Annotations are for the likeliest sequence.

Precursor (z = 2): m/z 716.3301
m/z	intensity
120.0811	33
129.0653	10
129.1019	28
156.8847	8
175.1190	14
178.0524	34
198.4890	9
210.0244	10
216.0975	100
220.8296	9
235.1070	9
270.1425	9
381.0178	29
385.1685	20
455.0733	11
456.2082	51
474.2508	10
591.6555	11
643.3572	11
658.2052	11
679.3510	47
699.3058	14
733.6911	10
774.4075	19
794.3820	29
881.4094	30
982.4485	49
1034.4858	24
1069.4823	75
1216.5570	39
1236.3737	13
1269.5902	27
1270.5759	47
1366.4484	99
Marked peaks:
120.08	immonium F
175.12	y1
216.10	b2
235.11	int. FS
679.35	y5
794.38	y6
881.41	y7
982.45	y8
1069.48	y9
1216.56	y10
Best match: TNFSTSDNINYR
How sure: confident
Calculated monoisotopic mass: 1430.6426 Da
Precursor mass error: +2.1 ppm
Source protein: GldJ (gldJ, Q8KRM8)
Protein positions: 438-449
Taxon: Flavobacterium johnsoniae
Order taken from the database: T1-N2, N8-Y11

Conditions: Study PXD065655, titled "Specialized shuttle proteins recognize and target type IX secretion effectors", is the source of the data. The specimen is from Flavobacterium johnsoniae. Recorded for this sample: strain: CJ1827 (streptomycin-resistant derivative of ATCC 17061); material: cell lysate; medium: Casitone Yeast Extract (CYE); extract: anti-GFP co-immunoprecipitation after DSSO cross-linking. The digesting enzyme was trypsin. Instrument | Q Exactive Plus. Note that fragments of known charge are reported as if singly charged.